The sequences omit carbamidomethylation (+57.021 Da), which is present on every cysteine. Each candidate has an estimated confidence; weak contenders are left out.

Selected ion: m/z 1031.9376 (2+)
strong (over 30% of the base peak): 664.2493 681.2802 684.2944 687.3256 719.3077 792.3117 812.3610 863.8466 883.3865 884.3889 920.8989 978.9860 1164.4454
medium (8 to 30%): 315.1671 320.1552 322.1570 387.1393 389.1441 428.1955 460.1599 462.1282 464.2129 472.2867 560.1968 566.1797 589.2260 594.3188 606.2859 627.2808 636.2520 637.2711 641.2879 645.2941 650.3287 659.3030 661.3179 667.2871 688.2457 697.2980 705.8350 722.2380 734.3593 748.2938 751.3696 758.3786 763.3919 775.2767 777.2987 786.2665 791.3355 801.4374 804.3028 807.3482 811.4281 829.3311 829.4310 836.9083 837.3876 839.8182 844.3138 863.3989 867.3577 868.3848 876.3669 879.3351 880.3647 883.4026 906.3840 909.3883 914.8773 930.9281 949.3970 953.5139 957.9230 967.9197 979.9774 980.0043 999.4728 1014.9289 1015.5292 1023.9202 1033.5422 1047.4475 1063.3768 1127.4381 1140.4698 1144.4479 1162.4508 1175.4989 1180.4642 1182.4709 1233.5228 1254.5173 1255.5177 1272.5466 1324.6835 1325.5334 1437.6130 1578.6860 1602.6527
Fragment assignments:
ion	m/z
y3+	320.1552
y5+	464.2129
y6+	627.2808
y7+	684.2944
y8+	812.3610
y9+	883.4026
b6+	664.2493
b7+	792.3117
b8+	879.3351
b11+	1180.4642
y13-NH3+	1254.5173
b7-NH3+	775.2767
b10-H2O+	1063.3768
b11-H2O+	1162.4508
a6+	636.2520
y13-NH3+ iso1	1255.5177
Candidate: NYDGDVQSDSVAQGYGSLGM (90%)
Formula: C85H127N23O35S
Calculated monoisotopic mass: 2061.8586 Da
Error: +1.0 ppm
Share of listed intensity explained: 22%
Backbone bonds with an ion: 9 of 19
Peptide ends: one end was not made by the enzyme
Residues the ladder does not order: N1-V6, D9-V11, G16-S17, L18-M20

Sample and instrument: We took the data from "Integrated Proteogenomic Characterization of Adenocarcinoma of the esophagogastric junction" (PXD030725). Organism: Homo sapiens. Sample conditions: material: esophagogastric junction tissue. For digestion, trypsin was used. The data come from autoflex.